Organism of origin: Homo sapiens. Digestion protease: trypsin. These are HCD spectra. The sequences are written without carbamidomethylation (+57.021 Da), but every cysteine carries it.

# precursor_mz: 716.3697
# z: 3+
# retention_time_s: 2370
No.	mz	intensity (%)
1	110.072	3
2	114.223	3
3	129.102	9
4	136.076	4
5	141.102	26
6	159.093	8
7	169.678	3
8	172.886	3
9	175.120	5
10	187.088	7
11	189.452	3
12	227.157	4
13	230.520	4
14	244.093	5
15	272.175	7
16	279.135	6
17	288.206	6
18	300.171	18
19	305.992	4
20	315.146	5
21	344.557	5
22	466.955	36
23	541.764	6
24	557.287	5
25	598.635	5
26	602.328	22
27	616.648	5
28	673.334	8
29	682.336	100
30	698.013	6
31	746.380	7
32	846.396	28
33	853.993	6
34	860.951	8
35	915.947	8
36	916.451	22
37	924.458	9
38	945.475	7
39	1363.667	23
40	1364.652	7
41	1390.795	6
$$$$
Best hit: LWQDLKPPSHVEN[+0.9840]GQELR (prob. 0.99)
Modified residues: deamidation on N13 | Chemical formula: C95H147N27O30 | Monoisotopic mass: 2146.0807 Da | Matched intensity: 61% | Backbone bonds with an ion: 9 of 17 | From protein: Putative uncharacterized protein IRX2-DT (IRX2-DT, Q86SI9) | Location: 84-101 | Precursor neutral mass: 2146.087 Da | Stretches of unproven order: L1-W2, Q3-L5, P7-S9, E12-N13, G14-E16
Peak labels:
mz,ion
682.336,y12^2+
846.396,y7
1363.667,y12
602.328,y5
300.171,b2
924.458,y16^2+
159.093,Imm-W
673.334,y12-H2O^2+
915.947,y16-NH3^2+
746.380,y13^2+
945.475,y8
272.175,a2
288.206,y2
541.764,y9^2+
616.648,y16^3+
175.120,y1
244.093,int QD
315.146,int WQ
110.072,Imm-H